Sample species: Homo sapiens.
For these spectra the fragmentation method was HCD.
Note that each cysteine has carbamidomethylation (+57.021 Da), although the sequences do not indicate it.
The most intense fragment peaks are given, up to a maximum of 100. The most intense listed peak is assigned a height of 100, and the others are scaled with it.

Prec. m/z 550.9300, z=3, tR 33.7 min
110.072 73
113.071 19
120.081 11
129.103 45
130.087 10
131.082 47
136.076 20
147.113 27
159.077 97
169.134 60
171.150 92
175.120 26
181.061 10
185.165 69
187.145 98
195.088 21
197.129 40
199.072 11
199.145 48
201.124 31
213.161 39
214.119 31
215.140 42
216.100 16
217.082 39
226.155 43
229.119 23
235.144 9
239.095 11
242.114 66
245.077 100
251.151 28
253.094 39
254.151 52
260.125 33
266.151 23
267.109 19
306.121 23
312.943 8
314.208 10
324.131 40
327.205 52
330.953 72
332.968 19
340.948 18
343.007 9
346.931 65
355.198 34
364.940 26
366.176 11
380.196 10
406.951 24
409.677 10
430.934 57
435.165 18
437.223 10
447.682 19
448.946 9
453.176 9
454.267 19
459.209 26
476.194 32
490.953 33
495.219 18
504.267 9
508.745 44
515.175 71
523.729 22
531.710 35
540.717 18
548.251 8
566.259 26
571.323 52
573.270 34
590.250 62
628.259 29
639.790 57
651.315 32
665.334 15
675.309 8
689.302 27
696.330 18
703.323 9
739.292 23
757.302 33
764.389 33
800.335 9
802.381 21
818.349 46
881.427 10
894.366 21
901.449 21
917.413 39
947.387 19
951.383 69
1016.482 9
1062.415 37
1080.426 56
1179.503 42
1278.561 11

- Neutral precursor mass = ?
  1649.768 Da, found by subtracting 1.00728 from the m/z and multiplying the difference by 3.

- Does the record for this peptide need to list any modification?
  None.

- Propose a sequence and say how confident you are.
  {"TGTIVVEGHELHDED": "90%"}

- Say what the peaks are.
  y4 515.175
y5 628.259
y6 757.302
y7 894.366
y7++ 447.682
y8 951.383
y8++ 476.194
y9 1080.426
y9++ 540.717
y10 1179.503
y10++ 590.250
y11 1278.561
y11++ 639.790
y12++ 696.330
b2 159.077
b3 260.125
y2-H2O 245.077
y6-H2O 739.292
y9-H2O 1062.415
y9-H2O++ 531.710
b3-H2O 242.114
b4-H2O 355.198
b5-H2O 454.267
a2 131.082
EGH-H2O internal 306.121
TIV internal 314.208
EGH internal 324.131
LHD internal 366.176
HEL internal 380.196
EGHE internal 453.176
ELHD internal 495.219
immonium H 110.072

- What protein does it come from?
  Isoleucine--tRNA ligase, cytoplasmic (IARS1, P41252), residues 930 to 944.

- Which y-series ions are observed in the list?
  y4, y5, y6, y7, y8, y9, y10, y11 and y12.